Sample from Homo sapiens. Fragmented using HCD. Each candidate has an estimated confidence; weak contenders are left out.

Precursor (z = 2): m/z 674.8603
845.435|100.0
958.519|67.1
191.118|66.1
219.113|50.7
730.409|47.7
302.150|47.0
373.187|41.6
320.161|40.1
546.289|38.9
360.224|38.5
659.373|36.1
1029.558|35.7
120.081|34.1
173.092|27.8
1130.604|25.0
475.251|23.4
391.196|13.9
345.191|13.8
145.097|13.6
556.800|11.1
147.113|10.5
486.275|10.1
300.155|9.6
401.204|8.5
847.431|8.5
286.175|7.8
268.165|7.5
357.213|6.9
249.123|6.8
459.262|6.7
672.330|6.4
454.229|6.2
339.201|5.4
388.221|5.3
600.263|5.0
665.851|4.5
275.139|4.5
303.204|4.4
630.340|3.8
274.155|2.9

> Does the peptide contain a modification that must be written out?
No reportable modification.

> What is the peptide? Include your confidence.
AFTALDALADGGVK - confident

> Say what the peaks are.
ion	m/z
y1	147.113
y3	303.204
y4	360.224
y5	475.251
y6	546.289
y7	659.373
y8	730.409
y9	845.435
y10	958.519
y11	1029.558
y12	1130.604
b2	219.113
b3	320.161
b4	391.196
y3-NH3	286.175
y12-H2O++	556.800
y13-H2O++	630.340
b3-H2O	302.150
b4-H2O	373.187
b5-H2O	486.275
b7-H2O	672.330
a2	191.118
parent-H2O++	665.851
internal-TA-CO	145.097
internal-TA	173.092
internal-FT	249.123
internal-ALD	300.155
internal-TALD	401.204
imm F	120.081

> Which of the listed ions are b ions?
b2, b3 and b4.

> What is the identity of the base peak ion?
The peak at m/z 845.435 is assigned to y9, which represents the last 9 residues (DALADGGVK), charge 1+.